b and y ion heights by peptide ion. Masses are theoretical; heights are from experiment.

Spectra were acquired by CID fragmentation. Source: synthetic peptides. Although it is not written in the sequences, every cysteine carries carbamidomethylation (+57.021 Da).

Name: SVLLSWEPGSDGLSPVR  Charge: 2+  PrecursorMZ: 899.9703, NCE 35
	274.1874   37 <y2>
	300.1918   256 <b3>
	371.2401   443 <y3>
	413.2758   271 <b4>
	444.2327   11 <y9(2+)>
	458.2722   802 <y4>
	492.7591   47 <y10(2+)>
	500.3079   250 <b5>
	557.2804   107 <y11(2+)>
	571.3562   188 <y5>
	628.3777   426 <y6>
	650.3200   567 <y12(2+)>
	686.3872   403 <b6>
	693.8361   93 <y13(2+)>
	743.4046   248 <y7>
	750.3781   329 <y14(2+)>
	806.9201   802 <y15(2+)>
	815.4298   1901 <b7>
	830.4366   192 <y8>
	856.4543   31 <y16(2+)>
	887.4581   185 <y9>
	912.4825   24 <b8>
	969.5040   140 <b9>
	984.5109   10000 <y10>
	1056.5360   105 <b10>
	1113.5535   2896 <y11>
	1171.5630   140 <b11>
	1228.5845   37 <b12>
	1299.6328   1193 <y12>
	1341.6685   631 <b13>
	1386.6648   1416 <y13>
	1428.7006   399 <b14>
	1499.7489   155 <y14>
	1525.7533   4 <b15>
	1612.8330   13 <y15>
	1624.8217   108 <b16>

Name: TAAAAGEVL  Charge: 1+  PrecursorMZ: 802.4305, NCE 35
	231.1703   4 <y2>
	244.1292   32 <b3>
	315.1663   132 <b4>
	386.2034   471 <b5>
	417.2344   20 <y4>
	443.2249   248 <b6>
	488.2715   461 <y5>
	559.3086   620 <y6>
	572.2675   3206 <b7>
	630.3457   559 <y7>
	671.3359   10000 <b8>
	701.3828   17 <y8>

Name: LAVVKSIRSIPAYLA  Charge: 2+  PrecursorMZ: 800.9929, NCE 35
	284.1969   619 <b3>
	356.2418   125 <b7(2+)>
	366.2024   245 <y3>
	383.2653   509 <b4>
	434.2924   154 <b8(2+)>
	437.2395   60 <y4>
	502.3004   324 <y9(2+)>
	511.3603   1680 <b5>
	534.2922   4141 <y5>
	534.3504   4141 <b10(2+)>
	598.3923   1156 <b6>
	609.8639   603 <y11(2+)>
	618.3953   714 <b12(2+)>
	647.3763   362 <y6>
	659.3981   846 <y12(2+)>
	699.9270   6729 <b13(2+)>
	708.9323   644 <y13(2+)>
	711.4763   7466 <b7>
	734.4083   319 <y7>
	744.4509   602 <y14(2+)>
	756.4691   8364 <b14(2+)>
	867.5775   840 <b8>
	890.5094   726 <y8>
	954.6095   557 <b9>
	1003.5935   513 <y9>
	1067.6935   10000 <b10>
	1090.6255   3101 <y10>
	1164.7463   162 <b11>
	1218.7205   1283 <y11>
	1235.7834   583 <b12>
	1317.7889   408 <y12>
	1398.8468   465 <b13>
	1416.8573   39 <y13>
	1511.9308   29 <b14>

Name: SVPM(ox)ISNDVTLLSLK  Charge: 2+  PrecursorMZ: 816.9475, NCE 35
	260.1969   366 <y2>
	284.1605   83 <b3>
	347.2289   4431 <y3>
	431.1959   356 <b4>
	444.7737   10 <y8(2+)>
	460.3130   2500 <y4>
	544.2800   1462 <b5>
	545.3112   350 <y10(2+)>
	573.3970   1538 <y5>
	631.3120   760 <b6>
	674.4447   3777 <y6>
	675.3708   1514 <y12(2+)>
	723.8973   2471 <y13(2+)>
	745.3549   581 <b7>
	773.4315   2974 <y14(2+)>
	773.5131   2974 <y7>
	860.3818   295 <b8>
	888.5400   1445 <y8>
	959.4503   1144 <b9>
	1002.5830   3518 <y9>
	1060.4979   462 <b10>
	1089.6150   10000 <y10>
	1173.5820   934 <b11>
	1202.6991   5127 <y11>
	1286.6660   2266 <b12>
	1349.7345   449 <y12>
	1373.6981   338 <b13>
	1446.7872   1815 <y13>
	1486.7821   173 <b14>

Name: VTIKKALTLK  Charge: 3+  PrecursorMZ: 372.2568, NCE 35
	147.1128   533 <y1>
	181.1259   6 <y3(2+)>
	201.1234   1757 <b2>
	237.6679   154 <y4(2+)>
	260.1969   227 <y2>
	273.1865   374 <y5(2+)>
	285.7023   320 <b5(2+)>
	314.2074   111 <b3>
	321.2209   294 <b6(2+)>
	337.2340   448 <y6(2+)>
	361.2445   1794 <y3>
	377.7629   17 <b7(2+)>
	401.2815   1261 <y7(2+)>
	428.2867   102 <b8(2+)>
	442.3024   118 <b4>
	457.8235   8345 <y8(2+)>
	474.3286   719 <y4>
	484.8288   856 <b9(2+)>
	508.3473   10000 <y9(2+)>
	545.3657   917 <y5>
	570.3973   501 <b5>
	641.4344   108 <b6>
	673.4607   747 <y6>
	754.5186   67 <b7>
	801.5557   120 <y7>
	855.5662   30 <b8>

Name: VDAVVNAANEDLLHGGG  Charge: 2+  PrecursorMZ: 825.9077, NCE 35
	286.1397   1592 <b3>
	327.1411   1066 <y4>
	385.2082   3376 <b4>
	399.1931   213 <y8(2+)>
	440.2252   1109 <y5>
	456.2145   935 <y9(2+)>
	484.2766   2191 <b5>
	527.2516   723 <y11(2+)>
	553.3093   2891 <y6>
	584.2731   367 <y12(2+)>
	598.3195   1177 <b6>
	668.3362   2681 <y7>
	669.3566   2137 <b7>
	683.3415   1020 <y14(2+)>
	718.8600   1163 <y15(2+)>
	731.3702   5137 <b14(2+)>
	740.3937   6475 <b8>
	759.8810   2271 <b15(2+)>
	776.3735   1074 <y16(2+)>
	788.3917   8862 <b16(2+)>
	797.3788   1642 <y8>
	854.4366   801 <b9>
	911.4218   5430 <y9>
	982.4589   5508 <y10>
	983.4792   4275 <b10>
	1053.4960   3193 <y11>
	1098.5062   1242 <b11>
	1167.5389   10000 <y12>
	1211.5902   1152 <b12>
	1266.6073   5415 <y13>
	1324.6743   670 <b13>
	1365.6757   536 <y14>
	1436.7129   39 <y15>
	1461.7333   153 <b14>
	1551.7397   21 <y16>

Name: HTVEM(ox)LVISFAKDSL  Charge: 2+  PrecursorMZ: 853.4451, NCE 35
	239.1139   136 <b2>
	334.1609   275 <y3>
	384.2003   307 <y7(2+)>
	413.7100   734 <b7(2+)>
	462.2558   2122 <y4>
	467.2249   549 <b4>
	470.2520   559 <b8(2+)>
	490.2766   541 <y9(2+)>
	533.2930   2421 <y5>
	587.3022   306 <b10(2+)>
	614.2603   797 <b5>
	620.3363   1198 <y11(2+)>
	680.3614   2423 <y6>
	727.3444   4072 <b6>
	734.3918   2234 <y13(2+)>
	744.3818   10000 <b13(2+)>
	767.3934   6089 <y7>
	787.8978   8188 <b14(2+)>
	826.4128   7070 <b7>
	880.4775   2979 <y8>
	939.4968   4897 <b8>
	979.5459   1283 <y9>
	1026.5288   1403 <b9>
	1092.6299   949 <y10>
	1173.5973   1063 <b10>
	1239.6653   415 <y11>
	1244.6344   3040 <b11>
	1368.7079   444 <y12>
	1372.7294   198 <b12>
	1467.7764   1080 <y13>
	1487.7562   29 <b13>
	1568.8240   206 <y14>

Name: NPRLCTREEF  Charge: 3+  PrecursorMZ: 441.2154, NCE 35
	166.0863   4855 <y1>
	184.6057   268 <b3(2+)>
	212.1030   244 <b2>
	241.1477   276 <b4(2+)>
	290.6399   342 <y4(2+)>
	295.1288   352 <y2>
	321.1630   617 <b5(2+)>
	341.1638   338 <y5(2+)>
	368.2041   663 <b3>
	371.6869   446 <b6(2+)>
	421.1791   1410 <y6(2+)>
	424.1714   2457 <y3>
	449.7374   447 <b7(2+)>
	477.7211   514 <y7(2+)>
	481.2881   411 <b4>
	555.7717   1544 <y8(2+)>
	578.7800   10000 <b9(2+)>
	604.2980   8350 <y9(2+)>
	641.3188   138 <b5>
	681.3203   1688 <y5>
	742.3665   49 <b6>
	841.3509   181 <y6>
	954.4349   136 <y7>

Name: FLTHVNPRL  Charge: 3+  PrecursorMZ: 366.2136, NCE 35
	132.1019   109 <y1>
	144.6051   2 <y2(2+)>
	193.1315   53 <y3(2+)>
	250.1368   53 <b4(2+)>
	250.1530   53 <y4(2+)>
	261.1598   884 <b2>
	288.2030   39 <y2>
	299.6710   342 <b5(2+)>
	299.6872   342 <y5(2+)>
	356.6925   580 <b6(2+)>
	385.2558   439 <y3>
	405.2189   1 <b7(2+)>
	418.7405   10000 <y7(2+)>
	475.2825   1843 <y8(2+)>
	483.2694   110 <b8(2+)>
	499.2664   549 <b4>
	499.2987   549 <y4>
	598.3348   369 <b5>
	598.3671   369 <y5>
	712.3777   3 <b6>
	735.4260   12 <y6>

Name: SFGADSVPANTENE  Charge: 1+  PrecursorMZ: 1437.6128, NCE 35
	478.1932   92 <b5>
	492.1936   29 <y4>
	565.2253   77 <b6>
	606.2366   88 <y5>
	664.2937   101 <b7>
	677.2737   25 <y6>
	761.3464   27 <b8>
	774.3264   10000 <y7>
	832.3835   114 <b9>
	873.3948   324 <y8>
	946.4265   121 <b10>
	960.4269   289 <y9>
	1047.4741   129 <b11>
	1075.4539   99 <y10>
	1146.4910   46 <y11>
	1176.5167   192 <b12>
	1203.5125   389 <y12>
	1290.5597   367 <b13>
	1350.5808   18 <y13>

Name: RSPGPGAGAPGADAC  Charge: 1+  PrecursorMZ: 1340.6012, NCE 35
	398.2146   12 <b4>
	552.2889   47 <b6>
	590.2239   425 <y6>
	661.2610   39 <y7>
	680.3475   192 <b8>
	718.2825   91 <y8>
	751.3846   349 <b9>
	846.3411   26 <y10>
	848.4373   511 <b10>
	905.4588   94 <b11>
	943.3938   225 <y11>
	976.4959   196 <b12>
	1000.4153   207 <y12>
	1091.5228   10000 <b13>
	1097.4680   803 <y13>
	1162.5599   435 <b14>
	1184.5001   179 <y14>

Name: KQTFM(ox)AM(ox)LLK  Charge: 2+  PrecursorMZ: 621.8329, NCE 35
	257.1608   703 <b2>
	260.1969   3254 <y2>
	296.1804   643 <y5(2+)>
	358.2085   7109 <b3>
	362.1783   1390 <b6(2+)>
	373.2809   1675 <y3>
	435.6960   1053 <b7(2+)>
	443.2323   3567 <y7(2+)>
	492.2381   3213 <b8(2+)>
	505.2769   3853 <b4>
	520.3163   2939 <y4>
	548.7801   8052 <b9(2+)>
	557.7854   7949 <y9(2+)>
	591.3535   10000 <y5>
	652.3123   1361 <b5>
	723.3494   739 <b6>
	738.3889   2335 <y6>
	870.3848   1382 <b7>
	885.4573   2942 <y7>
	983.4689   5679 <b8>
	986.5049   7295 <y8>
	1096.5530   5957 <b9>
	1114.5635   7339 <y9>